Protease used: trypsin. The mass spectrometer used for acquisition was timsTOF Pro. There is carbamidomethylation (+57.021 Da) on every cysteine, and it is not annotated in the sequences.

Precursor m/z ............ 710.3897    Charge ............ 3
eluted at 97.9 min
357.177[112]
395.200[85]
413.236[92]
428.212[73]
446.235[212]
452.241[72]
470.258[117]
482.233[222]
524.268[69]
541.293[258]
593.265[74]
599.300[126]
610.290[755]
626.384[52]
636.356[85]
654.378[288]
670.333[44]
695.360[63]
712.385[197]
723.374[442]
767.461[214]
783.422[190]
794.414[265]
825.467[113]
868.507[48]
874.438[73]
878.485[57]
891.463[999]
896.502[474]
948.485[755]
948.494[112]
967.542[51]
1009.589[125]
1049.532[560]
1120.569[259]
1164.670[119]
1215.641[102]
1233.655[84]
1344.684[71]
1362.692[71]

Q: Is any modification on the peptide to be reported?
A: No, none.

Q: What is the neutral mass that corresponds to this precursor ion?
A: Take the m/z, subtract 1.00728, multiply what remains by 3, and you get 2128.147 Da.

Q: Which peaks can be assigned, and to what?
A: 395.200 -> y3, 482.233 -> y4, 610.290 -> y5, 723.374 -> y6, 794.414 -> y7, 891.463 -> y8, 446.235 -> y8^2, 948.485 -> y9, 1049.532 -> y10, 1120.569 -> y11, 1233.655 -> y12, 1362.692 -> y13, 413.236 -> b4, 541.293 -> b5, 654.378 -> b6, 767.461 -> b7, 896.502 -> b8, 1009.589 -> b9, 593.265 -> y5-NH3, 874.438 -> y8-NH3, 1215.641 -> y12-H2O, 1344.684 -> y13-H2O, 524.268 -> b5-NH3, 878.485 -> b8-H2O, 626.384 -> a6, 868.507 -> a8, 357.177 -> internal IDQ, 470.258 -> internal IIDQ

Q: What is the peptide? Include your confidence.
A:
* AIIDQIIELATGPAIQSYGR: firm, 99%

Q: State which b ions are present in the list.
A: b4, b5, b6, b7, b8 and b9.

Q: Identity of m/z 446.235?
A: Identity of m/z 446.235: y8^2 - the last 8 residues (PAIQSYGR), charge 2+.